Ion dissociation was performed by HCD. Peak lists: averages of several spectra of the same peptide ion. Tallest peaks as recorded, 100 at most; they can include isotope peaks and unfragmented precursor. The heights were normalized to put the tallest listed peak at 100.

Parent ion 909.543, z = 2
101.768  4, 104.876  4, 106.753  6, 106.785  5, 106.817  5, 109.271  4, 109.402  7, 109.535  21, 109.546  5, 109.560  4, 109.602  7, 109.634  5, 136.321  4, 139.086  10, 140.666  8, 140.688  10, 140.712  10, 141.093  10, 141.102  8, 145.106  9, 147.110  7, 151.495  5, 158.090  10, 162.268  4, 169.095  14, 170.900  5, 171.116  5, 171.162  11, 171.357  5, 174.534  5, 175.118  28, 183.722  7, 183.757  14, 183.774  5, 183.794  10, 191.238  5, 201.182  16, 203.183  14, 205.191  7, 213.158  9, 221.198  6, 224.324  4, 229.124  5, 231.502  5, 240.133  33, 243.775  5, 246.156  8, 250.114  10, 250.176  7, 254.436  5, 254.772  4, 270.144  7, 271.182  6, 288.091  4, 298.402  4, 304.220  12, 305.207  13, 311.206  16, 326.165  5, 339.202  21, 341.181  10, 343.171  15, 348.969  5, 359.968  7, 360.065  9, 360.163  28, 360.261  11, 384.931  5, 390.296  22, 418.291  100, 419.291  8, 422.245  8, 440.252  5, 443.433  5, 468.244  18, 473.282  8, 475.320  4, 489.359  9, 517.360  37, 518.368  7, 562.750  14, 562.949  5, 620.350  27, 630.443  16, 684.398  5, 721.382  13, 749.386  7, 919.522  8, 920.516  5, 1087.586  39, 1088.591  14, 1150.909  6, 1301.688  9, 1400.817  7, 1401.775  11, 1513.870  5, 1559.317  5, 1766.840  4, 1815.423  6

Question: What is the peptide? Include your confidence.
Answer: [+304.2054]-LVLTPAAVEFLNAR
Chance of being right: 0.99

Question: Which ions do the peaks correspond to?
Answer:
- 175.118: y1
- 246.156: y2
- 473.282: y4
- 620.350: y5
- 749.386: y6
- 919.522: y8
- 1087.586: y10
- 1301.688: y12
- 1400.817: y13
- 418.291: b1
- 517.360: b2
- 630.443: b3
- 158.090: y1-NH3
- 229.124: y2-NH3
- 343.171: y3-NH3
- 390.296: a1
- 489.359: a2
- 240.133: PAA internal
- 270.144: TPA internal
- 339.202: PAAV internal
- 341.181: TPAA internal
- 468.244: PAAVE internal
- 305.207: whole tag
- 419.291: b1 iso1
- 518.368: b2 iso1
- 920.516: y8 iso1
- 1088.591: y10 iso1

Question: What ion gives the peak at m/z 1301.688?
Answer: The peak at m/z 1301.688 is the ion y12, which here means the last 12 residues (LTPAAVEFLNAR), charge 1+.

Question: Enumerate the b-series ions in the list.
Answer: b1, b2 and b3.

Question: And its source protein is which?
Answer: Large ribosomal subunit protein uL4c (RPL4, O50061), residues 247 to 260.

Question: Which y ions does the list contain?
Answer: y1, y2, y4, y5, y6, y8, y10, y12 and y13.